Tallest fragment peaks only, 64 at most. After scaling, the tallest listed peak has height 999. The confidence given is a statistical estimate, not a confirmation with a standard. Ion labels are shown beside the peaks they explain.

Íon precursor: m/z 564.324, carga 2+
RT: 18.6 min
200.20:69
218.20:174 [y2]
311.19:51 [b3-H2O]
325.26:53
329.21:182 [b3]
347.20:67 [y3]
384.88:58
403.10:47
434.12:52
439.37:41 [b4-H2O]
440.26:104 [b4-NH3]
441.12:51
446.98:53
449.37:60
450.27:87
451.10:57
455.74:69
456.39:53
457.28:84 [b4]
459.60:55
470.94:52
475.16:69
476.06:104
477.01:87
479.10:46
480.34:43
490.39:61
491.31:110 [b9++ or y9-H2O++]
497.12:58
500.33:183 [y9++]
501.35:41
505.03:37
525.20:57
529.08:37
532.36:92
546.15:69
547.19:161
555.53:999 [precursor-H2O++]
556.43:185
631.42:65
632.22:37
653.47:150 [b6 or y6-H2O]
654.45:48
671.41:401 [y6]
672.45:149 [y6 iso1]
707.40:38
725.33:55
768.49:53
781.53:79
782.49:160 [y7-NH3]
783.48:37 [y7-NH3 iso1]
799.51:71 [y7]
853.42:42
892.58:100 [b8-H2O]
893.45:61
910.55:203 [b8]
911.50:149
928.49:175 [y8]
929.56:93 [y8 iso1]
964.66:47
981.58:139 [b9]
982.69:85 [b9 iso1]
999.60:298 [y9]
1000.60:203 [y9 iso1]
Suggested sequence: KAEQPVKEAK
Posterior probability: 0.99
PTMs: none; Chemical formula: C49H86N14O16; Monoisotopic mass: 1126.6346 Da; Matched intensity: 62%; Bond coverage: 7 of 9; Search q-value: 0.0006; Measured neutral mass: 1126.633 Da

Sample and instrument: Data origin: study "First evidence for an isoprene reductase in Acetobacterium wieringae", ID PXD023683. Sample details: organism: enrichment culture (Acetobacterium wieringae and Comamonas sp.); material: cells; medium: H2/bicarbonate minimal medium; treatment: isoprene; time: 10 days. Proteins were proteolysed with trypsin. Tandem mass spectra were obtained on Orbitrap Fusion Lumos by means of HCD fragmentation. Fragments were measured at unit resolution, so match them within 0.5 m/z.